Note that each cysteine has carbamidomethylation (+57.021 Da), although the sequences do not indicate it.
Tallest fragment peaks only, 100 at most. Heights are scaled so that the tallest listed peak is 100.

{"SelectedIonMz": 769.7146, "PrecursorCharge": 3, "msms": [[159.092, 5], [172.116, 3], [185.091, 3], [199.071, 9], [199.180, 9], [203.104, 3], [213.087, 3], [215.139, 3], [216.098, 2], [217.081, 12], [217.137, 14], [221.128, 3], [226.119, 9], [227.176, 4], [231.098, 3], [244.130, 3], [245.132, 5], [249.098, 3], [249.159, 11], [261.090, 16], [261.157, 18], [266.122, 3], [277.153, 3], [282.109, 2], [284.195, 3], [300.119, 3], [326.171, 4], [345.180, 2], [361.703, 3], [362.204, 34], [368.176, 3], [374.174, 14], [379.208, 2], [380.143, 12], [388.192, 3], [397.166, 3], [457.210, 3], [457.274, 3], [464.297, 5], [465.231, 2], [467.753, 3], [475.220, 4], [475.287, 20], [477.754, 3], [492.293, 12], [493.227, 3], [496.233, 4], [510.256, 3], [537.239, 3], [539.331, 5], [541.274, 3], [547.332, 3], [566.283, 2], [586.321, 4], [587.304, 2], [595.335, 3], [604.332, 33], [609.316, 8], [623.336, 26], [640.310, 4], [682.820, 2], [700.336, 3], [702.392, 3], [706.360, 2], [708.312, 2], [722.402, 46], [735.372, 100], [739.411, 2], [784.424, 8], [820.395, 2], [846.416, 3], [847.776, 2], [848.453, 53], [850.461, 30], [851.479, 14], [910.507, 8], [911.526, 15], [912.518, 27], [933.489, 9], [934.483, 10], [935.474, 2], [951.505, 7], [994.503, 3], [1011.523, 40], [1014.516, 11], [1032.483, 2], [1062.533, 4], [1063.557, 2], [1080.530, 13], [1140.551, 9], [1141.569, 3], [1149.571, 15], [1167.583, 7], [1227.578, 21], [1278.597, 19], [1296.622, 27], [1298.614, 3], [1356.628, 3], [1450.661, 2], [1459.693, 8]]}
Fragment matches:
m/z 261.157: y2
m/z 362.204: y3
m/z 475.287: y4
m/z 604.332: y5
m/z 735.372: y6
m/z 848.453: y7
m/z 1011.523: y8
m/z 1140.551: y9
m/z 1227.578: y10
m/z 1356.628: y11
m/z 227.176: b2
m/z 492.293: b4
m/z 623.336: b5
m/z 722.402: b6
m/z 361.703: b6++
m/z 850.461: b7
m/z 951.505: b8
m/z 1080.530: b9
m/z 1167.583: b10
m/z 1296.622: b11
m/z 1459.693: b12
m/z 244.130: y2-NH3
m/z 345.180: y3-NH3
m/z 457.274: y4-H2O
m/z 586.321: y5-H2O
m/z 587.304: y5-NH3
m/z 994.503: y8-NH3
m/z 1032.483: y17-NH3++
m/z 933.489: b8-H2O
m/z 934.483: b8-NH3
m/z 467.753: b8-NH3++
m/z 1062.533: b9-H2O
m/z 1149.571: b10-H2O
m/z 1278.597: b11-H2O
m/z 640.310: b11-NH3++
m/z 199.180: a2
m/z 464.297: a4
m/z 595.335: a5
m/z 199.071: ES-H2O internal
m/z 203.104: TE-CO internal
m/z 213.087: TE-H2O internal
m/z 215.139: LT internal
m/z 216.098: TN internal
m/z 217.081: ES internal
m/z 217.137: IM-CO internal
m/z 231.098: TE internal
m/z 245.132: IM internal
m/z 249.159: YI-CO internal
m/z 261.090: ME internal
m/z 277.153: YI internal
m/z 368.176: HMV internal
m/z 374.174: IME internal
m/z 379.208: LQH internal
m/z 380.143: SEY internal
m/z 397.166: QHM internal
m/z 475.220: MELT internal
m/z 493.227: SEYI internal
m/z 496.233: QHMV internal
m/z 537.239: EYIM internal
What it could be:
  ILQHMVQTESEYIMELTNK (prob. 0.99)
Modified residues: none | Formula: C100H163N25O33S2 | Error: -2.9 ppm | Intensity explained: 80% | Precursor neutral mass: 2306.122 Da

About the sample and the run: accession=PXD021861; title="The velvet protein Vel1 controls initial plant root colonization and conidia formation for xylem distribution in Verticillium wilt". The sample originates from Verticillium dahliae JR2. Sample conditions: strain: JR2; material: mycelium; medium: potato dextrose medium; time: 72 h growth; extract: GFP-Trap affinity pull-down. Enzyme used for proteolysis: trypsin. The spectra were recorded on Q Exactive HF. These are deconvoluted peaks, so an ion of higher charge, the precursor included, can appear at its 1+ m/z.